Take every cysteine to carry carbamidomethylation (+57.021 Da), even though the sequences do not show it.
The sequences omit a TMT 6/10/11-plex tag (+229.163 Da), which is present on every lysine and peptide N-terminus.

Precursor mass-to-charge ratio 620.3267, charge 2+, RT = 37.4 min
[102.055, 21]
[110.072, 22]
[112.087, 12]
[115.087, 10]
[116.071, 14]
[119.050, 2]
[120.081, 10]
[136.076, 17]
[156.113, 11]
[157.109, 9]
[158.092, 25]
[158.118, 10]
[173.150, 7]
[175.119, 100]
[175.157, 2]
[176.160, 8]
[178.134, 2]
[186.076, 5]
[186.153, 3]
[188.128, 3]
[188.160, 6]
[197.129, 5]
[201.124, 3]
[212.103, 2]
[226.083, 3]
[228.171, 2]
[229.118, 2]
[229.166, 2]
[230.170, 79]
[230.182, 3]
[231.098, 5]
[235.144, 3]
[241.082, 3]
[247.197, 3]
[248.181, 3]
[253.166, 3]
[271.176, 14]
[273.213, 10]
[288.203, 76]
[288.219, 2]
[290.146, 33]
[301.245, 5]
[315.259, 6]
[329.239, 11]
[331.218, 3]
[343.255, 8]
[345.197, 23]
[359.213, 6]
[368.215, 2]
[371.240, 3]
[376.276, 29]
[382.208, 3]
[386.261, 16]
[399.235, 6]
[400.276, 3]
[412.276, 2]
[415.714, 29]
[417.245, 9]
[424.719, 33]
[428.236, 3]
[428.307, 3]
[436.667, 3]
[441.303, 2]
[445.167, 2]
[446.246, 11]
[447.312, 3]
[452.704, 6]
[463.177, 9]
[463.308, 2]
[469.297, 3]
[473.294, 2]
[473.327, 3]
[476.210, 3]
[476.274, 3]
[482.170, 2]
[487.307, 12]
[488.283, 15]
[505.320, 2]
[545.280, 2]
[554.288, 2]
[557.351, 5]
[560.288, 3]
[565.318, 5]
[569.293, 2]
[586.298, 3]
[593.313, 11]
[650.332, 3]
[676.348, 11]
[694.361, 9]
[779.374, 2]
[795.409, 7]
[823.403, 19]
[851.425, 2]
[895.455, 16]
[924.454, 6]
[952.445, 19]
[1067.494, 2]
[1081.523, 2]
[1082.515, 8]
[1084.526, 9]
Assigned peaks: 175.119 = y1, 288.203 = y2, 417.245 = y3, 895.455 = y7, 345.197 = b1, 446.246 = b2, 593.313 = b3, 694.361 = b4, 823.403 = b5, 952.445 = b6, 157.109 = y1-H2O, 158.092 = y1-NH3, 271.176 = y2-NH3, 399.235 = y3-H2O, 428.236 = b2-H2O, 676.348 = b4-H2O, 565.318 = a3, 795.409 = a5, 924.454 = a6, 102.055 = imm(E), 112.087 = imm(R-NH3), 120.081 = imm(F), 230.170 = tag ion
ID: DTFTEELR
Reliability: very high
Also possible: n/a
Mods: only the fixed ones | Calculated monoisotopic mass: 1238.6346 Da | Precursor error: +3.4 ppm | Matched intensity: 50% | Cleavages seen: 7 of 7 | Protein match: Ncbp2 antisense 2 (head to head) (Ncbp2as2, A0A0J9YTR2) | Residues: 71-78 | Species: Mus musculus | Precursor neutral mass: 1238.639 Da

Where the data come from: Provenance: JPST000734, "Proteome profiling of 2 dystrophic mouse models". The sample material stems from Mus musculus. Recorded for this sample: strain: C57BL/6 background; material: tibialis anterior muscle; health: mixed: healthy and Duchenne muscular dystrophy models; time: 80 weeks of age; multiplexed genotypes: wild type, mdx, mdx52 (3 mice each); fraction: IEF fraction 19. Protease used: trypsin. Recorded with HCD fragmentation (instrument: Q Exactive).